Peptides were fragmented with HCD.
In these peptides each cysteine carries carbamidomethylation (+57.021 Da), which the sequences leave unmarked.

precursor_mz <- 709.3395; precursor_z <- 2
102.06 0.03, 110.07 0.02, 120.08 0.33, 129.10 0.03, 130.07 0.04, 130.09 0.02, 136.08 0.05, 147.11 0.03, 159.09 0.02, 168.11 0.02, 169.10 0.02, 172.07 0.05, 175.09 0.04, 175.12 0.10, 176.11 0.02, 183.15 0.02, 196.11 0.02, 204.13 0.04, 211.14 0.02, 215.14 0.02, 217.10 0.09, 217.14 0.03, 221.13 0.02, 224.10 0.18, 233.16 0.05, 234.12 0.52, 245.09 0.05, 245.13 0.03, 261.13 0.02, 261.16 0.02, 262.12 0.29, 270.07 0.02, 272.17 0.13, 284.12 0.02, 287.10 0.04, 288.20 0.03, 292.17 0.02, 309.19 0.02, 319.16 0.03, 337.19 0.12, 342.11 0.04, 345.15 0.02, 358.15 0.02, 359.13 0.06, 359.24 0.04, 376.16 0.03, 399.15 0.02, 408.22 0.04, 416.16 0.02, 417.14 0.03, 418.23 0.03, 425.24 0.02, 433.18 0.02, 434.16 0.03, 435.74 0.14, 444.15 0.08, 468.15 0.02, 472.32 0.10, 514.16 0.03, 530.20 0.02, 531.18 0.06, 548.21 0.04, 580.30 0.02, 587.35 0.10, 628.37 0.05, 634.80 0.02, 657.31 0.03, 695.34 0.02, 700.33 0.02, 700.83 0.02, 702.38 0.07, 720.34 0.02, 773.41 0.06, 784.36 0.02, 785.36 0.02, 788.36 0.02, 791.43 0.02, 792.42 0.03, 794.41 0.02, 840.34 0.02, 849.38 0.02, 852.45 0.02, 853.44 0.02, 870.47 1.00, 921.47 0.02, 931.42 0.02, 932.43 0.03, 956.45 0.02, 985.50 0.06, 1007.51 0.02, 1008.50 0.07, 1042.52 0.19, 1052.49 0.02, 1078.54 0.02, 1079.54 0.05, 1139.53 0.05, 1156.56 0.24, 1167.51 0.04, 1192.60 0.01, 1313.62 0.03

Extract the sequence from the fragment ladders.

From precursor m/z 709.3395 and charge 2+, the neutral mass comes to 1416.664 Da.

The y ions, taken from the C-terminus, build up from water plus a proton (19.018):
y1 175.12: +156.10 = R
y2 288.20: +113.08 = L/I
y3 359.24: +71.04 = A
y4 472.32: +113.08 = L/I
y5 587.35: +115.03 = D
y6 702.38: +115.03 = D
y7 773.41: +71.03 = A
y8 870.47: +97.06 = P
y9 985.50: +115.03 = D
y10 1042.52: +57.02 = G
y11 1156.56: +114.04 = N
Remainder from the last y ion to MH+: 261.11 = possibly F + N

b ladder from the N-terminus, baseline proton = 1.007:
b2 262.12: +261.11 = possibly F + N
b3 376.16: +114.04 = N
b4 433.18: +57.02 = G
b5 548.21: +115.03 = D

The steps fix [gap 261.11]NGDPADDLALR, where a mass stands for residues that they leave open. Any L could be I.

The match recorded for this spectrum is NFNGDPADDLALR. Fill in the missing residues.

261.11: NF, 261.111 by calculation
Calculated mass 1416.663 Da; observed 1416.664 Da.

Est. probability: 0.99
Identified fragments:
mz,ion
120.08,F immonium
169.10,internal-PA
172.07,internal-NG
175.12,y1
234.12,a2
245.09,b2-NH3
262.12,b2
284.12,internal-DPA
287.10,internal-NGD
288.20,y2
358.15,b3-H2O
359.13,b3-NH3
359.24,y3
376.16,b3
399.15,internal-DPAD
416.16,b4-NH3
433.18,b4
434.16,internal-FNGD
435.74,y8++
472.32,y4
530.20,b5-H2O
531.18,b5-NH3
548.21,b5
587.35,y5
700.33,prec-H2O++
700.83,prec-H2O++ isotope
702.38,y6
773.41,y7
852.45,y8-H2O
853.44,y8-NH3
870.47,y8
985.50,y9
1042.52,y10
1139.53,y11-NH3
1156.56,y11